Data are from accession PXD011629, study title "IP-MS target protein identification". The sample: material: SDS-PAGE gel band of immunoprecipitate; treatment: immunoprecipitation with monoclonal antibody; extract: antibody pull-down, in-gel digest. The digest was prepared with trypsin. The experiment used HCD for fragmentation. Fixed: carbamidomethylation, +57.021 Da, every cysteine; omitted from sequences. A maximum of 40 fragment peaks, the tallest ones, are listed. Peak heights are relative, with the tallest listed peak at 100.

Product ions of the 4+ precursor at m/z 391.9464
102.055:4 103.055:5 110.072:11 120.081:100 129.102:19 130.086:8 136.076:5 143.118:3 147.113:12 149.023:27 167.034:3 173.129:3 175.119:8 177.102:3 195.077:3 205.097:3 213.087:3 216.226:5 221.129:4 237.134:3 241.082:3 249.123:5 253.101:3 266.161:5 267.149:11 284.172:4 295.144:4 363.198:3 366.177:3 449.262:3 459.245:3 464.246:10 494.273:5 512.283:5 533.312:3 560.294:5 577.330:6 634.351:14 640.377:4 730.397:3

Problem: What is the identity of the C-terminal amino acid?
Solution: Lysine, K.

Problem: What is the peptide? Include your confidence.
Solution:
1) FFEEDGSLKEVHK: 99%

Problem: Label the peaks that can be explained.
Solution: y1 (147.113), y2 (284.172), y4 (512.283), y5 (640.377), y8^2 (449.262), b2 (295.144), y1-18 (129.102), y1-17 (130.086), y2-18 (266.161), y4-18 (494.273), a2 (267.149), internal VH (237.134), internal EVH (366.177), imm. E (102.055), imm. H (110.072), imm. F (120.081)

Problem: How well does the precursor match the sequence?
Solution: Computed m/z 391.9465, giving -0.3 ppm error.